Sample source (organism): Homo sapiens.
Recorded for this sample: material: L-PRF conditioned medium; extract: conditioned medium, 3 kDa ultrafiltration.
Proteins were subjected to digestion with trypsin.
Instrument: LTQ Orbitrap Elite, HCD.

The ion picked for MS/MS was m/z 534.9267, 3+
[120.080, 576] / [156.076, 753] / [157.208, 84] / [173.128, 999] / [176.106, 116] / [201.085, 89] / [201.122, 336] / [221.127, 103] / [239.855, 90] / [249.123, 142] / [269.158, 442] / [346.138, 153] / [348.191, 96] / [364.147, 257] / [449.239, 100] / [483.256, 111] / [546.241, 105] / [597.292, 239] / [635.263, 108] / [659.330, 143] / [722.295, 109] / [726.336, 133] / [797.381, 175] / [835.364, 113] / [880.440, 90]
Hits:
1) SLFTDLEAENDVLH (99%)
Modifications: none; Chemical formula: C70H107N17O26; Theoretical neutral mass: 1601.7573 Da; Error: +0.6 ppm; Species: Homo sapiens; Neutral mass: 1601.758 Da; Termini: one end was not made by the enzyme
Fragment annotation:
156.076: y1
269.158: y2
483.256: y4
597.292: y5
726.336: y6
797.381: y7
201.122: b2
348.191: b3
449.239: b4
659.330: b6-18
173.128: a2
201.085: int EA
221.127: int FT-28
249.123: int FT
346.138: int FTD-18
364.147: int FTD
120.080: imm F